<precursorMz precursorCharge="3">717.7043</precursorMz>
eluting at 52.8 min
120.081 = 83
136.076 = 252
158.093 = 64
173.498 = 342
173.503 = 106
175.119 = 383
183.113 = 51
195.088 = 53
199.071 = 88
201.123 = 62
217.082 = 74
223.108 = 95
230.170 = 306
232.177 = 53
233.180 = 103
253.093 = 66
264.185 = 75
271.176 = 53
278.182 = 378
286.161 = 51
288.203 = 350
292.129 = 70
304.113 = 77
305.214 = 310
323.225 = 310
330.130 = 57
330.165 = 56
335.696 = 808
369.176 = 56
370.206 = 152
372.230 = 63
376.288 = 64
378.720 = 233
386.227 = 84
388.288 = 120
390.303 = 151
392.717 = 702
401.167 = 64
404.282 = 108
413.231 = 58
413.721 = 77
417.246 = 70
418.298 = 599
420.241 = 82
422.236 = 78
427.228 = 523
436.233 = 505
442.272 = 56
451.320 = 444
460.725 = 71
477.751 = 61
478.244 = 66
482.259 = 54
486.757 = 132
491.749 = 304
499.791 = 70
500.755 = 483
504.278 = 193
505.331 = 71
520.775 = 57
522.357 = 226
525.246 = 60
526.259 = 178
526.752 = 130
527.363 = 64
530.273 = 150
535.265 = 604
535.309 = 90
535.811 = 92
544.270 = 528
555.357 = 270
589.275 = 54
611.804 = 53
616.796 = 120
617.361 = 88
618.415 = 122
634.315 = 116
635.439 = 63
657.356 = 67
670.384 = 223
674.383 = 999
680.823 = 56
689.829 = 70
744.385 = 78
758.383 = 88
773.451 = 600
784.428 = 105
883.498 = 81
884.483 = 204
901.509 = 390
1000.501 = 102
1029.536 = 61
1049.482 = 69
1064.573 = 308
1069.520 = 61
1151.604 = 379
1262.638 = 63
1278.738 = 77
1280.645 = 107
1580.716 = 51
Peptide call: [+304.2071]-IHDNSESYQVGLSELR
Assignment confidence: 99%
Formula: C86[13C]7H148N24[15N]2O32 | Intensity explained: 69% | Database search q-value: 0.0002 | From protein: RB1-inducible coiled-coil protein 1 (Rb1cc1, D3ZHK4) | Protein positions: 1107-1122 | Species: Rattus norvegicus | Neutral mass: 2150.091 Da | Residues the ladder does not order: none
Fragment assignments: immonium Y 136.076, y1-NH3+ 158.093, y1+ 175.119, internal-LS-H2O 183.113, internal-SE-H2O 199.071, internal-LS 201.123, internal-SE 217.082, internal-HD 253.093, y2-NH3+ 271.176, b2++ 278.182, y2+ 288.203, internal-YQ 292.129, internal-SES 304.113, whole tag 305.214, internal-LSE 330.165, b3++ 335.696, y7-NH3++ 378.720, a1+ 390.303, b4++ 392.717, y3+ 417.246, b1+ 418.298, b5-H2O++ 427.228, b5++ 436.233, b6-H2O++ 491.749, b6++ 500.755, y4+ 504.278, a2+ 527.363, b7-H2O++ 535.265, b7++ 544.270, b2+ 555.357, b8-H2O++ 616.796, y5+ 617.361, y6-NH3+ 657.356, b3+ 670.384, y6+ 674.383, b9-H2O++ 680.823, b9++ 689.829, y7+ 773.451, b4+ 784.428, y8-H2O+ 883.498, y8-NH3+ 884.483, y8+ 901.509, b6+ 1000.501, y9+ 1064.573, b7-H2O+ 1069.520, y10+ 1151.604, y11-H2O+ 1262.638, y11+ 1280.645

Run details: Organism(s): Rattus norvegicus. Conditions of this sample: material: whole brain. Protein digestion was performed with trypsin. Acquired on Orbitrap Fusion with HCD.